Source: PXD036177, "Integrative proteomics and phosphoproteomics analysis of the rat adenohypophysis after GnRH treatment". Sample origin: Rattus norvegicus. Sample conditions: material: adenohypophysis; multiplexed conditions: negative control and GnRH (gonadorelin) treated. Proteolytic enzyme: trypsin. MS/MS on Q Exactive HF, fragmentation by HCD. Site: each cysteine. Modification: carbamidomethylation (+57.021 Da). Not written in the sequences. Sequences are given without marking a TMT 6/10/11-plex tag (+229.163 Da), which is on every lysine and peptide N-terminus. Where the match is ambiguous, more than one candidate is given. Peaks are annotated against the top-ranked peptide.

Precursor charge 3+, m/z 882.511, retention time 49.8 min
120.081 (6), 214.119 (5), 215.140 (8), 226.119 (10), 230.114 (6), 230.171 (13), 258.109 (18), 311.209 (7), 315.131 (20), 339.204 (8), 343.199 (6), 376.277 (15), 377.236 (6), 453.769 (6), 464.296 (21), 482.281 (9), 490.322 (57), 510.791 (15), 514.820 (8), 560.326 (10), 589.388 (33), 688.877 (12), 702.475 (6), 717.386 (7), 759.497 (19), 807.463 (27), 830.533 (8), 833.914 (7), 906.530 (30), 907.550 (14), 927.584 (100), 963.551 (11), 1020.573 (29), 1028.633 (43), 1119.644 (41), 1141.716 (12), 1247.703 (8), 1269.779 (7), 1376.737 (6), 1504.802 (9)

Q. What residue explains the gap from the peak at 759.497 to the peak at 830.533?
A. The gap amounts to 71.036; the matching residue is alanine (A) at residue mass 71.037.

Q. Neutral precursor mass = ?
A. Multiplying (m/z − 1.00728) by 3 gives a neutral mass of 2644.511 Da.

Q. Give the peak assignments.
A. {"120.081": "immonium F", "214.119": "internal VN", "215.140": "internal IT", "226.119": "internal PAG", "230.114": "internal QE-CO", "230.171": "intact tag", "258.109": "internal QE", "315.131": "internal QEG", "339.204": "internal PAGI", "343.199": "internal GAIT", "376.277": "y1", "377.236": "b1", "464.296": "y7^2", "490.322": "b2", "514.820": "y8^2", "589.388": "y3", "702.475": "y4", "759.497": "y5", "807.463": "b5", "830.533": "y6", "906.530": "b6", "927.584": "y7", "963.551": "b7", "1020.573": "b8", "1028.633": "y8", "1119.644": "b9", "1141.716": "y9", "1247.703": "b10", "1269.779": "y11", "1376.737": "b11", "1504.802": "b13"}

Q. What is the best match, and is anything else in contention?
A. FLPGYVGGVQEGAITPAGIVNK - 99%

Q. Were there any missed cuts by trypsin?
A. No.

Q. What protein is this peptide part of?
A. 7-dehydrocholesterol reductase (Dhcr7, Q9Z2Z8), residues 117 to 138.

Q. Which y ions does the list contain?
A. y1, y3, y4, y5, y6, y7, y8, y9 and y11.

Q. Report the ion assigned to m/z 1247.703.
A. You are looking at b10 at m/z 1247.703, which corresponds to the first 10 residues (FLPGYVGGVQ), charge 1+.